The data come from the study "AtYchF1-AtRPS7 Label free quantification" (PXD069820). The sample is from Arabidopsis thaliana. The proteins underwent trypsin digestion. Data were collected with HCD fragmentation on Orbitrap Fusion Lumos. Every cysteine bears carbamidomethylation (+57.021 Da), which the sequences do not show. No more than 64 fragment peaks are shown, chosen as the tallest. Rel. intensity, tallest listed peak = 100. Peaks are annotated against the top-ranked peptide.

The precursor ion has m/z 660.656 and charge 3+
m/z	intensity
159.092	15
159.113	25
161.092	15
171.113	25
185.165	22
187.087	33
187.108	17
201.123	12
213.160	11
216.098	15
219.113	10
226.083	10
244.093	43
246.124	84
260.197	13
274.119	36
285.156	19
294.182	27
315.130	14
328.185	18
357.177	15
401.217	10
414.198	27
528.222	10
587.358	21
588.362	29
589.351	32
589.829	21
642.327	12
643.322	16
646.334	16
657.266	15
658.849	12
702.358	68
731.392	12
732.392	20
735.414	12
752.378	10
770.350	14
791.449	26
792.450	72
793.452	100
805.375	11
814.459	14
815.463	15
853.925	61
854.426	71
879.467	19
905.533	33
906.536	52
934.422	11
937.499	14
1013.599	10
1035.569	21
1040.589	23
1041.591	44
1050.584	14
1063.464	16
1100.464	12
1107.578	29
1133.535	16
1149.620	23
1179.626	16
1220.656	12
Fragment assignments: 294.182: y2, 937.499: y8, 1050.584: y9, 1179.626: y10, 658.849: y11²⁺, 853.925: y15²⁺, 274.119: b2, 246.124: a2, 159.092: imm(W), 854.426: y15²⁺ M+1
Assignment: SWGGEFHEINTDITVFK
Confidence: highly likely
Runners-up: none found
PTMs: none; Chemical formula: C91H130N22O28; Theoretical neutral mass: 1978.9425 Da; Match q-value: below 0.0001; Precursor neutral mass: 1978.946 Da
Probable second peptide in the scan: VANEIGFPVMIK (2+), giving 171.113: b2, 260.197: y2, 285.156: b3, 414.198: b4, 587.358: y5, 791.449: y7